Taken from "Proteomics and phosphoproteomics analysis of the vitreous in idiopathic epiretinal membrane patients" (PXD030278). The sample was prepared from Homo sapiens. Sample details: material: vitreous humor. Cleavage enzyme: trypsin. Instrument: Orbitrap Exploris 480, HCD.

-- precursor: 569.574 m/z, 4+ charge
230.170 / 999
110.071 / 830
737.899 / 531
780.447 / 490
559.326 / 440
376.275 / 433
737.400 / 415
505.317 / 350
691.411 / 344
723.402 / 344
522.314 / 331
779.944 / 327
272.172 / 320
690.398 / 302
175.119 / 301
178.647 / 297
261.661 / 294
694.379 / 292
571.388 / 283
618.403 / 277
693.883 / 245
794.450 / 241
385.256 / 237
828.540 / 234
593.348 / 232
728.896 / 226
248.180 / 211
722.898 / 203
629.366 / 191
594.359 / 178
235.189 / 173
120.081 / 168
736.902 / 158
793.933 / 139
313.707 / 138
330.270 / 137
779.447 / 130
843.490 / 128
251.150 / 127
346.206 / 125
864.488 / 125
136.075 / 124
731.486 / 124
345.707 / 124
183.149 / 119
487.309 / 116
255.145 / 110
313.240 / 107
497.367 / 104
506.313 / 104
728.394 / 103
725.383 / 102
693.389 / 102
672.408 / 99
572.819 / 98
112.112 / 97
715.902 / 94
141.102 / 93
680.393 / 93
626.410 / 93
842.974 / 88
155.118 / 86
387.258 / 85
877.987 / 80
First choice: [+229.1629]-TLDISNNRLESLPAHLPR
P(correct): 99%
Intensity explained: 36% | Protein: Oligodendrocyte-myelin glycoprotein (OMG, P23515) | Location: 82-99 | Organism: Homo sapiens | Observed mass: 2274.267 Da | Stretches of unproven order: T1-D3, S5-E10
Annotation: 110.07 Imm-H; 175.12 y1; 230.17 tag ion; 255.15 y2-NH3; 261.66 y4++; 272.17 y2; 345.71 y6++; 385.26 y3; 522.31 y4; 559.33 b3; 593.35 y5; 672.41 b4; 690.40 y6; 693.39 b10++; 728.39 b11-NH3++; 736.90 b11++; 793.93 y14-NH3++